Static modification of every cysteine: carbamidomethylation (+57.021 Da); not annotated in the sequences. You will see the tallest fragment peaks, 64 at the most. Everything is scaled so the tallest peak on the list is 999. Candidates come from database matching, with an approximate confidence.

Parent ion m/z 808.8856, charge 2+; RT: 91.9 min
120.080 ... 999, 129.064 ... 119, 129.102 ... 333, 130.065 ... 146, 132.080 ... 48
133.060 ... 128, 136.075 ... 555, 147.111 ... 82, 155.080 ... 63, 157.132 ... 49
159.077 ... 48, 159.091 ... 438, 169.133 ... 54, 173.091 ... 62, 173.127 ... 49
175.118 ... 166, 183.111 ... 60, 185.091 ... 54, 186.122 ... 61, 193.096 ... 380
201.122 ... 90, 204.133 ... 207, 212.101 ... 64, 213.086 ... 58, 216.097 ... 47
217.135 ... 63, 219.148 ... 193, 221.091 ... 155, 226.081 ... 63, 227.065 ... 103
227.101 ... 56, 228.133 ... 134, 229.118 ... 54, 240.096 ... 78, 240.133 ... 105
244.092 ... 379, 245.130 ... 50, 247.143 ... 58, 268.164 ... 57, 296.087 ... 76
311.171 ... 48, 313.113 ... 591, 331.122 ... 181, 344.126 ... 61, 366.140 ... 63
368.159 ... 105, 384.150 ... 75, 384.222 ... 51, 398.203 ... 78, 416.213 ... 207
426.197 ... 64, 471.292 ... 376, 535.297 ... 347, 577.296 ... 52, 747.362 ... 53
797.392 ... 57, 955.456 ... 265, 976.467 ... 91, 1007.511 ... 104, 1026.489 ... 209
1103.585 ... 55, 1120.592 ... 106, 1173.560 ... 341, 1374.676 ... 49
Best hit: DQSIFAGTFDGGVFR - almost certain
Modified residues: none; Formula: C73H105N19O23; Precursor error: -4.0 ppm; Matched intensity: 40%; Backbone bonds with an ion: 8 of 14; Observed mass: 1615.757 Da; Order taken from the database: D1-Q2, G7-T8, F9-D10, G11-F14
Fragment annotation: imm F 120.080 | b_3-H2O 313.113 | b_2 244.092 | y_5 535.297 | y_11 1173.560 | y_9 955.456 | y_10 1026.489 | b_3 331.122 | y_1 175.118 | b_2-NH3 227.065 | b_4-H2O 426.197 | b_2-H2O 226.081 | y_7 797.392 | a_2 216.097

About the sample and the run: Species of origin: Nitrospira moscoviensis. Experimental condition: run type: fraction series; strain: M-1; genome: NZ_CP011801.1; material: cells; medium: NOB mineral salts medium with nitrite; setting: membrane bioreactor, steady state; extract: soluble protein fraction, high pH reversed-phase fractionated; fraction: high pH fraction 6. Digested with trypsin. Analysis was carried out on Q Exactive.